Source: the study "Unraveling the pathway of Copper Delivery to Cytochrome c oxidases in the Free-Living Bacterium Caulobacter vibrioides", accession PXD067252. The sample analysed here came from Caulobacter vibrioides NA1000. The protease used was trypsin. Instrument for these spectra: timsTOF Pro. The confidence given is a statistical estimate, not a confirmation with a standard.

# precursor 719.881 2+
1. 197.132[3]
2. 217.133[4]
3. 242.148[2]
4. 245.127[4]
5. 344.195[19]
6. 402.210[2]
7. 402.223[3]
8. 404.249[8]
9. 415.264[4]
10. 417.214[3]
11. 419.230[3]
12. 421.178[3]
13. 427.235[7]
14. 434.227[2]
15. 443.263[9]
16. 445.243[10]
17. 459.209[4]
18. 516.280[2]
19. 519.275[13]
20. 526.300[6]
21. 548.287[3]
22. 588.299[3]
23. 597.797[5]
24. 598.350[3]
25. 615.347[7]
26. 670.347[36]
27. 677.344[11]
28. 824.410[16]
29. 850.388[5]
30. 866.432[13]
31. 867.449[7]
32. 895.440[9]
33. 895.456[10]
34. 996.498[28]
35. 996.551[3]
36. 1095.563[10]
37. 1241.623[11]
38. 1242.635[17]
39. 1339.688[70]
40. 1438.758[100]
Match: VPFVTAFGTDKEK
Certainty: very high, 99%
Elemental formula: C67H103N15O20 | Backbone bonds with an ion: 9 of 12 | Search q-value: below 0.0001 | Protein: Small-conductance mechanosensitive channel (CCNA_03095, A0A0H3CBE1) | Position in protein: 186-198 | Organism: Caulobacter vibrioides
Fragment assignments:
217.133 int PF-CO
245.127 int PF
344.195 b3
404.249 y3
419.230 int FVTA
443.263 b4
445.243 int PFVT
516.280 int PFVTA
519.275 y4
526.300 b5-H2O
548.287 y10 2+
615.347 b6
670.347 y12 2+
677.344 y6
824.410 y7
895.456 y8
996.498 y9
1095.563 y10
1242.635 y11
1339.688 y12
1438.758 p